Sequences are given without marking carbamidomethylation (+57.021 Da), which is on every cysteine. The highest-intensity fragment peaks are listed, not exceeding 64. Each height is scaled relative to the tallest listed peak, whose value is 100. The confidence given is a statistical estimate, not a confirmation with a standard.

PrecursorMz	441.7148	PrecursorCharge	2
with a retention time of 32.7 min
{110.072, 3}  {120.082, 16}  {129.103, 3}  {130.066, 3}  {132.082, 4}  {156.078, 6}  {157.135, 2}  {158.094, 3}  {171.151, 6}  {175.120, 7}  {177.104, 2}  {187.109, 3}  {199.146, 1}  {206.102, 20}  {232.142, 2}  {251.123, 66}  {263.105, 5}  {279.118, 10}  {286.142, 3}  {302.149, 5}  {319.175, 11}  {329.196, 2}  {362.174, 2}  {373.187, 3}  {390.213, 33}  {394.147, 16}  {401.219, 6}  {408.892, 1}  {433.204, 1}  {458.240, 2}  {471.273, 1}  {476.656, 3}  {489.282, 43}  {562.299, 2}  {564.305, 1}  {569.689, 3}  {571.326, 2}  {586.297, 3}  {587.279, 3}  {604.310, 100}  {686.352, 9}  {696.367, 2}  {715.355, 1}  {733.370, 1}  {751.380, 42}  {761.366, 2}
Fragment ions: 120.082 -> imm(F); 158.094 -> y1-NH3; 175.120 -> y1; 232.142 -> y2; 251.123 -> a2; 263.105 -> FD internal; 279.118 -> b2; 286.142 -> DVA internal; 302.149 -> y3-NH3; 319.175 -> y3; 362.174 -> FDV internal; 373.187 -> y4-NH3; 390.213 -> y4; 394.147 -> b3; 433.204 -> parent-NH3++; 471.273 -> y5-H2O; 489.282 -> y5; 586.297 -> y6-H2O; 587.279 -> y6-NH3; 604.310 -> y6; 733.370 -> y7-H2O; 751.380 -> y7
Potential peptides: {"MFDVASGR": "secure, 99%"}
PTMs: none
Elemental formula: C37H59N11O12S
Calculated monoisotopic mass: 881.4065 Da
Precursor mass error: +9.6 ppm
From protein: Spermatogenesis-associated protein 20 (SPATA20, Q8TB22)
Position in protein: 543-550
Protein's organism: Homo sapiens

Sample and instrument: Sample organism: Homo sapiens. Fragmentation technique: HCD.